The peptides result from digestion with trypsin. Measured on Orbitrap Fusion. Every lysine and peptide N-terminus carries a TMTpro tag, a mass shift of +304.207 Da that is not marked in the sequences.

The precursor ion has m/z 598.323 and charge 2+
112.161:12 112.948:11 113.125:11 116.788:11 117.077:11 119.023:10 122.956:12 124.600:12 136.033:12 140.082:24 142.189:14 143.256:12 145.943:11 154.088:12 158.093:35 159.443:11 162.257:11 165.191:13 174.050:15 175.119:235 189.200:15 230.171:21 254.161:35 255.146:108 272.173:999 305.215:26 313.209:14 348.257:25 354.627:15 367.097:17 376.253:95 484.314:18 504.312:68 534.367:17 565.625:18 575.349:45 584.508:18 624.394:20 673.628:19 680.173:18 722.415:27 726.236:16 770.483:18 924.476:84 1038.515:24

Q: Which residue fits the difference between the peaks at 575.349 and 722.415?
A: Subtraction gives 147.066, which matches the residue mass of phenylalanine (F) (147.068).

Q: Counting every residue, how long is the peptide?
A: 8 residues long.

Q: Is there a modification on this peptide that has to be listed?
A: The answer is no.

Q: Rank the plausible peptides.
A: AQAFSDPR
Match confidence: confident

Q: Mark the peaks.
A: y1-NH3 at 158.093; y1 at 175.119; y2-H2O at 254.161; y2-NH3 at 255.146; y2 at 272.173; whole tag at 305.215; a1 at 348.257; b1 at 376.253; b2 at 504.312; b3 at 575.349; b4 at 722.415; b6 at 924.476